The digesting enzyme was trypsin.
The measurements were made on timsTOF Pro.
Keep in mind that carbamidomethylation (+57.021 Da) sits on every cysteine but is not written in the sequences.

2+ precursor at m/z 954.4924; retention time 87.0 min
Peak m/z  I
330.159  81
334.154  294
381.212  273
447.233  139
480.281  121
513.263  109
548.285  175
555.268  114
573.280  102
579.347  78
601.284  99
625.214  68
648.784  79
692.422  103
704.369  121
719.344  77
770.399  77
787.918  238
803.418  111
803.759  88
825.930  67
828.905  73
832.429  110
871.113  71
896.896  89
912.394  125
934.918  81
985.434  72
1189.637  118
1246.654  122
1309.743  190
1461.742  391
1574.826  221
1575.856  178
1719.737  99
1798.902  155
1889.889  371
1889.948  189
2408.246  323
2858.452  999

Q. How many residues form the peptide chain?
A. The peptide has 17 residues.

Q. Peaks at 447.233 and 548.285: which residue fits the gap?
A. The distance between the peaks is 101.052, which fits the residue mass of threonine (T), 101.048.

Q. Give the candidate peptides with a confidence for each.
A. FWITNGPDADVLVVYAK [very high]

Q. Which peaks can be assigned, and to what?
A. 381.21: y3, 480.28: y4, 579.35: y5, 692.42: y6, 1189.64: y11, 1246.65: y12, 1461.74: y14, 1574.83: y15, 787.92: y15²⁺, 334.15: b2, 447.23: b3, 548.29: b4, 719.34: b6, 985.43: b9-NH3

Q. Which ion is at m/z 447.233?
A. Peak m/z 447.233 -> b3: the first 3 residues (FWI), charge 1+.

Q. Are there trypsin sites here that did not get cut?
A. Missed cleavages: none.

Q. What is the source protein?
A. Isovaleryl-CoA dehydrogenase, mitochondrial (IVD, Q3SZI8), residues 197 to 213.